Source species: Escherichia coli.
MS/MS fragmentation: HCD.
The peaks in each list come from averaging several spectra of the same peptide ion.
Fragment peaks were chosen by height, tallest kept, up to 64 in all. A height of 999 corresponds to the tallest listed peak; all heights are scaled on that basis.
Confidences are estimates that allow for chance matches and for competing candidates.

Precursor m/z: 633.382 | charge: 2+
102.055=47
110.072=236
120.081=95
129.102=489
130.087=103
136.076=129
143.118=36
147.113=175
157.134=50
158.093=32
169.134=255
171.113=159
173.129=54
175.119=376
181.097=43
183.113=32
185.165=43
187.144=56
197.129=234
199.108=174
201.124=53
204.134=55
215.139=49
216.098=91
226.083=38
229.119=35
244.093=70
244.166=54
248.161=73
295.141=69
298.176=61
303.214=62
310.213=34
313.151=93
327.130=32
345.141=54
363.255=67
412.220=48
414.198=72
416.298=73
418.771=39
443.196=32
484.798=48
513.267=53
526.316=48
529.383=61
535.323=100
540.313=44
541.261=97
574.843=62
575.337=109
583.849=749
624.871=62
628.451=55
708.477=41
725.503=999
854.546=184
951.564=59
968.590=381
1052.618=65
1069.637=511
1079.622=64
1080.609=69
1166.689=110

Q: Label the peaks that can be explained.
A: 102.055 [imm(E)], 158.093 [y1-NH3], 169.134 [a2], 171.113 [internal PT-CO], 175.119 [y1], 181.097 [internal PT-H2O], 197.129 [b2], 199.108 [internal PT], 216.098 [internal TN], 226.083 [internal NE-H2O], 244.093 [internal NE], 295.141 [internal PTN-H2O], 298.176 [b3], 303.214 [y2], 310.213 [internal PVI], 313.151 [internal PTN], 327.130 [internal TNE-H2O], 345.141 [internal TNE], 363.255 [y6++], 412.220 [b4], 416.298 [y3], 418.771 [y7-H2O++], 484.798 [y8++], 513.267 [a5], 526.316 [y9-H2O++], 529.383 [y4], 535.323 [y9++], 541.261 [b5], 574.843 [y10-H2O++], 575.337 [y10-NH3++], 583.849 [y10++], 624.871 [p-NH3++], 628.451 [y5], 708.477 [y6-NH3], 725.503 [y6], 854.546 [y7], 951.564 [y8-NH3], 968.590 [y8], 1052.618 [y9-NH3], 1069.637 [y9], 1166.689 [y10]

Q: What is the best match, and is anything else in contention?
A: VPTNEPVIIKR
Confidence: 0.99